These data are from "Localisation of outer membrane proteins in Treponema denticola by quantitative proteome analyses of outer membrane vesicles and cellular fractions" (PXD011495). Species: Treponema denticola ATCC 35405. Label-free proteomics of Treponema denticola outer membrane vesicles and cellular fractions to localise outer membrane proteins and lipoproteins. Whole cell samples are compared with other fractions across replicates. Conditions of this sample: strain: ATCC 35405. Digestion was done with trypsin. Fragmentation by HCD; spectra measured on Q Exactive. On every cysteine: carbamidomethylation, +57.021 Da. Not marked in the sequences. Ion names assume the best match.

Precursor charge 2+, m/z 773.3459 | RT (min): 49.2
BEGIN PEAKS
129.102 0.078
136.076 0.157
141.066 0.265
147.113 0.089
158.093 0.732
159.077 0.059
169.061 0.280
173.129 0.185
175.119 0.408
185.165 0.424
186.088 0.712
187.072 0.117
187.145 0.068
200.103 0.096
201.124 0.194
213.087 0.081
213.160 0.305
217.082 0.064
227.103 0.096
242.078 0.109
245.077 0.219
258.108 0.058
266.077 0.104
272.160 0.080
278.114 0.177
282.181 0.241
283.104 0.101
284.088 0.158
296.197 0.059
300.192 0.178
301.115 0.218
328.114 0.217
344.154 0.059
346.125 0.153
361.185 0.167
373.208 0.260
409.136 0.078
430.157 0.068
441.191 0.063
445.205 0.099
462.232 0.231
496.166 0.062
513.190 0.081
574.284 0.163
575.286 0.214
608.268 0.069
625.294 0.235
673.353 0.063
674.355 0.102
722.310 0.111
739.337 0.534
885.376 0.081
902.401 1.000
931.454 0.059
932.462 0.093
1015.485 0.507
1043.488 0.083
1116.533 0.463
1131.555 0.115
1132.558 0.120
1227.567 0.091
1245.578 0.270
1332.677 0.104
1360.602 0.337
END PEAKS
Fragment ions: {"175.119": "y1", "361.185": "y3", "462.232": "y4", "625.294": "y5", "739.337": "y6", "902.401": "y7", "1015.485": "y8", "1116.533": "y9", "1245.578": "y10", "1360.602": "y11", "186.088": "b2", "301.115": "b3", "430.157": "b4", "344.154": "y3-17", "445.205": "y4-17", "608.268": "y5-17", "722.310": "y6-17", "885.376": "y7-17", "1227.567": "y10-18", "169.061": "b2-17", "283.104": "b3-18", "284.088": "b3-17", "513.190": "b5-18", "158.093": "a2", "141.066": "internal TG-18", "159.077": "internal TG", "187.072": "internal AD", "217.082": "internal DE-28", "245.077": "internal DE", "278.114": "internal YN", "328.114": "internal DET-18", "346.125": "internal DET", "136.076": "imm(Y)"}
Best candidate: NADETLYNYTGER (secure)
Mods: none
Molecular formula: C65H96N18O26
Intensity explained: 68%
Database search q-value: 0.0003
Taxon: Treponema denticola